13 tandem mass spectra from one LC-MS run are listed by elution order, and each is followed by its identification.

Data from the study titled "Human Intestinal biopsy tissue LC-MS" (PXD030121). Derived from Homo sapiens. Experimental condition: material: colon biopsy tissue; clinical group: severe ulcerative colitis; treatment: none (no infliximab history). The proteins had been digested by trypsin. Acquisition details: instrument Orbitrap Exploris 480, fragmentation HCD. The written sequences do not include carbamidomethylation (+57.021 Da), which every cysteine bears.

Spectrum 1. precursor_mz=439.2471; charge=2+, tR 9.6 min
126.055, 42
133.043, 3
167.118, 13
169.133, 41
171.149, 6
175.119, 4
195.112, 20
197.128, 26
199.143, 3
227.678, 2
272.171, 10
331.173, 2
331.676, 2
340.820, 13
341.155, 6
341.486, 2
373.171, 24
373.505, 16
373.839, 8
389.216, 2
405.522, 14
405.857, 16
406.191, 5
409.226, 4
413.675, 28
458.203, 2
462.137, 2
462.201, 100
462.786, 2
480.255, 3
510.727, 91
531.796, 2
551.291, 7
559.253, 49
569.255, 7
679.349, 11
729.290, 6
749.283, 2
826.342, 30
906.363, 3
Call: VVQAAYAR (90%)
Elemental formula: C39H64N12O11
Backbone bonds with an ion: 4 of 7
Neutral mass: 876.480 Da
Stretches of unproven order: A5-A7
Peak identities: 679.349 (y_6), 551.291 (y_5), 171.149 (a_2), 175.119 (y_1), 199.143 (b_2), 480.255 (y_4)

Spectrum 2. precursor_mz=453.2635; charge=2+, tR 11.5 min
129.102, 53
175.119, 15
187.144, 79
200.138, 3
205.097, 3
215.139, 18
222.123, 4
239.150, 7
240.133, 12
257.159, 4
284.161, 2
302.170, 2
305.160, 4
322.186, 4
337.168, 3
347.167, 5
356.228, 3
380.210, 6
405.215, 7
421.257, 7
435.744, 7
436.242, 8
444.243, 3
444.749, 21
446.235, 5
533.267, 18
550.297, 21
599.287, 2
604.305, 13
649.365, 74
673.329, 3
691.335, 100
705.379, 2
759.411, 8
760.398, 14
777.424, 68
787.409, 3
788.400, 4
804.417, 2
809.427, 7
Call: KQVEVFR (99%)
Elemental formula: C41H68N12O11
Backbone bonds with an ion: 6 of 6
Neutral mass: 904.512 Da
Stretches of unproven order: none
Peak identities: 649.365 (y_5), 777.424 (y_6), 550.297 (y_4), 444.749 (prec-NH3++), 533.267 (y_4-NH3), 175.119 (y_1), 760.398 (y_6-NH3), 240.133 (b_2-NH3), 759.411 (y_6-H2O), 421.257 (y_3), 239.150 (b_2-H2O), 380.210 (y_6-H2O++), 257.159 (b_2), 322.186 (y_2), 305.160 (y_2-NH3), 356.228 (b_3), 284.161 (b_5-NH3++)

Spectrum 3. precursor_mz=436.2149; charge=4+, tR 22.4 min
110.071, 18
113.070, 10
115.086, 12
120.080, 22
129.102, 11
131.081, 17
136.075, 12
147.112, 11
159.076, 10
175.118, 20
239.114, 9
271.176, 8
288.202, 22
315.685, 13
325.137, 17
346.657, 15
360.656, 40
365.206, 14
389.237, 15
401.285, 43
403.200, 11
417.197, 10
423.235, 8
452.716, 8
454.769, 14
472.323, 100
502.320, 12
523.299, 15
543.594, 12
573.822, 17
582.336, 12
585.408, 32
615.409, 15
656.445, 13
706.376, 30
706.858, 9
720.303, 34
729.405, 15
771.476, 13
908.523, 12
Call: LGCNYYHKPSVFTR (90%)
Elemental formula: C79H116N22O21S
Backbone bonds with an ion: 4 of 13
Neutral mass: 1740.830 Da
Stretches of unproven order: G2-K8, P9-V11, F12-T13
Peak identities: 706.376 (y_6), 120.080 (immonium F), 175.118 (y_1), 110.071 (immonium H), 543.594 (y_13+++), 136.075 (immonium Y), 423.235 (y_3)
Likely interfering peptide: GTTHHDALAILR, charge 3, m/z 435.57; its peaks: 159.076 (b_2), 288.202 (y_2), 401.285 (y_3), 472.323 (y_4), 585.408 (y_5), 656.445 (y_6), 720.303 (b_7), 771.476 (y_7)

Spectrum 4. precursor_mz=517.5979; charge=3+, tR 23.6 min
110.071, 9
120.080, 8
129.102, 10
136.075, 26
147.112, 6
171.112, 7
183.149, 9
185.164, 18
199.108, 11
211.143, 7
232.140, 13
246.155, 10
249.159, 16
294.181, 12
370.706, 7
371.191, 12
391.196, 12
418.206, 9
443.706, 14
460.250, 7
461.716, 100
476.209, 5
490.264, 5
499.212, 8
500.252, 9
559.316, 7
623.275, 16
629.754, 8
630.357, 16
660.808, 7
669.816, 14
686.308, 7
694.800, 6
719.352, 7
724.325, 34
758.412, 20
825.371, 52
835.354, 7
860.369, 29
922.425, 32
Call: LVEIVHPSQEEDR (90%)
Elemental formula: C66H107N19O24
Backbone bonds with an ion: 4 of 12
Neutral mass: 1549.772 Da
Stretches of unproven order: E3-V5, P7-R13
Peak identities: 860.369 (y_7), 185.164 (a_2), 669.816 (y_11++), 110.071 (immonium H), 499.212 (y_8++), 660.808 (y_11-H2O++), 719.352 (y_12++)
Likely interfering peptide: LYQAVVDAR, charge 2, m/z 517.78; its peaks: 246.155 (y_2), 460.250 (y_4), 559.316 (y_5), 630.357 (y_6), 758.412 (y_7)

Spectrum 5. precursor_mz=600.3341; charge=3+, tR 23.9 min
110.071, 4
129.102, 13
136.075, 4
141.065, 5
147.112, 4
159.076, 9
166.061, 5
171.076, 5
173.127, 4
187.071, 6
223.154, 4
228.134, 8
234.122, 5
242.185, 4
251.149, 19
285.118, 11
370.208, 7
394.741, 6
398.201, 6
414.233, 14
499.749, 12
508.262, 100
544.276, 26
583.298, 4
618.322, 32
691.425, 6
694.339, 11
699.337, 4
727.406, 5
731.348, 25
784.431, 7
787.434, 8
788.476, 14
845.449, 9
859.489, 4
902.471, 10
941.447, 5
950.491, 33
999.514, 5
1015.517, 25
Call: KLPACEIQAPPPRPPK (90%)
Elemental formula: C81H135N23O21S
Backbone bonds with an ion: 4 of 15
Neutral mass: 1797.980 Da
Stretches of unproven order: K1-L2, P3-A9, P11-P15
Peak identities: 788.476 (y_7), 129.102 (y_1-H2O), 394.741 (y_7++), 691.425 (y_6), 398.201 (b_7-NH3++), 242.185 (b_2), 147.112 (y_1)

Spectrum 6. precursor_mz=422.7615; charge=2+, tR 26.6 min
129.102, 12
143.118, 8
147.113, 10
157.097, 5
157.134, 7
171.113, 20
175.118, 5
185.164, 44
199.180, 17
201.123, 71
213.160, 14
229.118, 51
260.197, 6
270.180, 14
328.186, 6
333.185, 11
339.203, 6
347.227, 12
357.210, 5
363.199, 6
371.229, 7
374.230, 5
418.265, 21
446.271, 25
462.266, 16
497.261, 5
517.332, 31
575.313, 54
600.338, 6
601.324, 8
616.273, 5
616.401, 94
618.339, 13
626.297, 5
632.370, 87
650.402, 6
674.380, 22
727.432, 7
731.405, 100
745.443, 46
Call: VEVVASLK (99%)
Elemental formula: C38H69N9O12
Backbone bonds with an ion: 7 of 7
Neutral mass: 843.508 Da
Stretches of unproven order: none
Peak identities: 616.401 (y_6), 201.123 (a_2), 229.118 (b_2), 745.443 (y_7), 517.332 (y_5), 418.265 (y_4), 270.180 (int. VVA), 129.102 (y_1-H2O), 347.227 (y_3), 147.113 (y_1), 371.229 (int. VASL), 727.432 (y_7-H2O), 328.186 (b_3), 260.197 (y_2), 357.210 (int. VVAS)

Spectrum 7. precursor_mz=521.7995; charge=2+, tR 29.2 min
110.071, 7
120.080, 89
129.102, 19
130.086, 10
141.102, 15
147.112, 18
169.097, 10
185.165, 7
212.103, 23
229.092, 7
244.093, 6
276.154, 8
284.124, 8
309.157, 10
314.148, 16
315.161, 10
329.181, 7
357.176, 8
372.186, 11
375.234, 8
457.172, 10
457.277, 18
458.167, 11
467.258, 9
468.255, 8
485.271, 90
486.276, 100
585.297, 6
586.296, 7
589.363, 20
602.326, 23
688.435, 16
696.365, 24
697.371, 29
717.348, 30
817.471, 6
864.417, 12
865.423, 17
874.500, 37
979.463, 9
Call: APGEVTITVR (99%)
Elemental formula: C45H79N13O15
Backbone bonds with an ion: 6 of 9
Neutral mass: 1041.584 Da
Stretches of unproven order: T6-I7, T8-R10
Peak identities: 486.276 (y_9++), 874.500 (y_8), 589.363 (y_5), 688.435 (y_6), 141.102 (a_2), 169.097 (b_2), 284.124 (int. PGE), 375.234 (y_3), 817.471 (y_7)
Likely interfering peptide: KGEGLPNFDNNNIK, charge 3, m/z 520.60; its peaks: 147.112 (y_1), 372.186 (b_4), 485.271 (b_5), 602.326 (y_5), 696.365 (b_7), 717.348 (y_6), 864.417 (y_7)

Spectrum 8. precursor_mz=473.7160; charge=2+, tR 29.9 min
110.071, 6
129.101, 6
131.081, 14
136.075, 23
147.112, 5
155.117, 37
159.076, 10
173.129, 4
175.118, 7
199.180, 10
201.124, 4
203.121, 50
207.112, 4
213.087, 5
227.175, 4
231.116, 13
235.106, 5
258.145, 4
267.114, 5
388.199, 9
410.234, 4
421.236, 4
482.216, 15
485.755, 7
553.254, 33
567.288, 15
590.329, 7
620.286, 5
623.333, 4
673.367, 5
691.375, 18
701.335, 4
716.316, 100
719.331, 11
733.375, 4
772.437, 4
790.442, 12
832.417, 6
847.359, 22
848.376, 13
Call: VMYAFCR (99%)
Elemental formula: C42H63N11O10S2
Backbone bonds with an ion: 5 of 6
Neutral mass: 945.417 Da
Stretches of unproven order: F5-C6
Peak identities: 716.316 (y_5), 203.121 (a_2), 553.254 (y_4), 136.075 (immonium Y), 847.359 (y_6), 482.216 (y_3), 231.116 (b_2), 175.118 (y_1), 235.106 (int. YA), 207.112 (int. YA-CO)

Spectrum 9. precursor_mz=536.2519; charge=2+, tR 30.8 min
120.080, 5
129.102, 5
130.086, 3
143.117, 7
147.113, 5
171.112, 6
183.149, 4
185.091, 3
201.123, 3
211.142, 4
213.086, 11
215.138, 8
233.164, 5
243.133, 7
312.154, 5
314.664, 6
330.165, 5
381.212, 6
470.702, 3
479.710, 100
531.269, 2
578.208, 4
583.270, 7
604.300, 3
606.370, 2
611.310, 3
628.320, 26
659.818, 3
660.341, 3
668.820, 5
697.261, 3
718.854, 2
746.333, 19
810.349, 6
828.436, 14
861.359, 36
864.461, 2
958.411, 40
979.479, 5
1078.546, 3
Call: IPDYSDSFK (99%)
Elemental formula: C49H70N10O17
Backbone bonds with an ion: 6 of 8
Neutral mass: 1070.489 Da
Stretches of unproven order: S5-D6, S7-F8
Peak identities: 479.710 (y_8++), 958.411 (y_8), 861.359 (y_7), 746.333 (y_6), 213.086 (int. PD), 583.270 (y_5), 381.212 (y_3), 147.113 (y_1), 129.102 (y_1-H2O), 120.080 (immonium F), 183.149 (a_2), 578.208 (int. PDYSD), 211.142 (b_2), 470.702 (y_8-H2O++), 185.091 (int. PD-CO), 130.086 (y_1-NH3)

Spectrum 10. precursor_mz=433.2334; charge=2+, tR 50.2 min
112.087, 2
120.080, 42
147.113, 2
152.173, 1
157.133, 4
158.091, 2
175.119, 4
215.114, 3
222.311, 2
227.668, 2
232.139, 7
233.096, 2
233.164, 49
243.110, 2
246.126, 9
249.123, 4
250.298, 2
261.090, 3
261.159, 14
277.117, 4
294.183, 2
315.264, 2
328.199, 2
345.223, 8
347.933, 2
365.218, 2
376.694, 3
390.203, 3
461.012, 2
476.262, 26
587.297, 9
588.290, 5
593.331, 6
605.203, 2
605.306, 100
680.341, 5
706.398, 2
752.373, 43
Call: LFEMLGR (99%)
Elemental formula: C39H64N10O10S
Backbone bonds with an ion: 6 of 6
Neutral mass: 864.452 Da
Stretches of unproven order: none
Peak identities: 605.306 (y_5), 233.164 (a_2), 752.373 (y_6), 120.080 (immonium F), 476.262 (y_4), 261.159 (b_2), 587.297 (y_5-H2O), 345.223 (y_3), 232.139 (y_2), 249.123 (int. FE-CO), 175.119 (y_1), 277.117 (int. FE), 261.090 (int. EM), 390.203 (b_3), 376.694 (y_6++), 215.114 (y_2-NH3), 328.199 (y_3-NH3), 158.091 (y_1-NH3), 112.087 (immonium R-NH3), 233.096 (int. EM-CO)

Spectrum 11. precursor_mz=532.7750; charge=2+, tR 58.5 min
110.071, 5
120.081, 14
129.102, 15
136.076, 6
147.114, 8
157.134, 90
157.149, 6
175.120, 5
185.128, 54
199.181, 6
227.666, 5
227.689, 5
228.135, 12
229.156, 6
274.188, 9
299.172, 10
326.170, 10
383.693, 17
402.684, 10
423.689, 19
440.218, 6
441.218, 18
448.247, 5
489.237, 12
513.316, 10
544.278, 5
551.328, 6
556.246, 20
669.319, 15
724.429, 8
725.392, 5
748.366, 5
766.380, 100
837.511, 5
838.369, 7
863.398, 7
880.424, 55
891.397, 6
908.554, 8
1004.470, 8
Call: ALNPLDYMK (99%)
Elemental formula: C48H77N11O14S
Backbone bonds with an ion: 6 of 8
Neutral mass: 1063.535 Da
Stretches of unproven order: A1-L2, Y7-M8
Peak identities: 766.380 (y_6), 157.134 (a_2), 880.424 (y_7), 185.128 (b_2), 556.246 (y_4), 441.218 (y_3), 383.693 (y_6++), 129.102 (y_1-H2O), 669.319 (y_5), 489.237 (int. PLDY), 228.135 (int. LN), 299.172 (b_3), 326.170 (int. PLD), 147.114 (y_1), 863.398 (y_7-NH3), 440.218 (int. NPLD), 136.076 (immonium Y), 748.366 (y_6-H2O)

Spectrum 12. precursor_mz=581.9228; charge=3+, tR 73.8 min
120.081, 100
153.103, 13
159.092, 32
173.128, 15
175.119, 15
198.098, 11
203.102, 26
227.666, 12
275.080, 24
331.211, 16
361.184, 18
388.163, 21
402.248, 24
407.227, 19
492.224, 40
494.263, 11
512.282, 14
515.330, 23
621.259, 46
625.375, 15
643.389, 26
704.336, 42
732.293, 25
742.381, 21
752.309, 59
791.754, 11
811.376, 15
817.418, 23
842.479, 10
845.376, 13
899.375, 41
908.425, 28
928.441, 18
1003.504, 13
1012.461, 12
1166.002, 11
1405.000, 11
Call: NCISEQLFMEMADR (99%)
Elemental formula: C71H114N20O25S3
Backbone bonds with an ion: 9 of 13
Neutral mass: 1742.747 Da
Stretches of unproven order: N1-C2, S4-Q6, A12-D13
Peak identities: 120.081 (immonium F), 752.309 (y_6), 621.259 (y_5), 899.375 (y_7), 492.224 (y_4), 732.293 (b_6), 275.080 (b_2), 388.163 (b_3), 361.184 (y_3), 175.119 (y_1), 845.376 (b_7), 1012.461 (y_8)
Likely interfering peptide: RPDTSFLWFTSPYK, charge 3, m/z 582.29; its peaks: 407.227 (y_3), 494.263 (y_4), 704.336 (b_6), 742.381 (y_6), 817.418 (b_7), 1003.504 (b_8)

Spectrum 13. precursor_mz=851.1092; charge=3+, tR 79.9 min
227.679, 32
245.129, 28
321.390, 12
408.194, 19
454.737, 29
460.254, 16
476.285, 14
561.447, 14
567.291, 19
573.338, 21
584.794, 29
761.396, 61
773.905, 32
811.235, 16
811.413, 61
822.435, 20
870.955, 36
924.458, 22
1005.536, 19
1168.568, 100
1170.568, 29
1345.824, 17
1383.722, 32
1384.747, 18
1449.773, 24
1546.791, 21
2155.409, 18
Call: QSHTLPFPPPPALPFYPASAYPR (90%)
Elemental formula: C124H175N29O30
Backbone bonds with an ion: 8 of 22
Neutral mass: 2550.306 Da
Stretches of unproven order: Q1-L5, P6-F7, P11-L13, P14-F15, P17-R23
Peak identities: 1168.568 (y_10), 761.396 (y_7), 811.413 (b_7), 870.955 (y_16++), 773.905 (y_14++), 1383.722 (b_13), 454.737 (b_8++), 584.794 (y_10++), 245.129 (y_4-NH3++), 1449.773 (y_13), 924.458 (y_8), 573.338 (int. PPPPAL), 1546.791 (y_14), 822.435 (y_15++), 567.291 (b_5), 408.194 (int. PFY), 460.254 (int. PPPPA), 476.285 (int. PPPAL)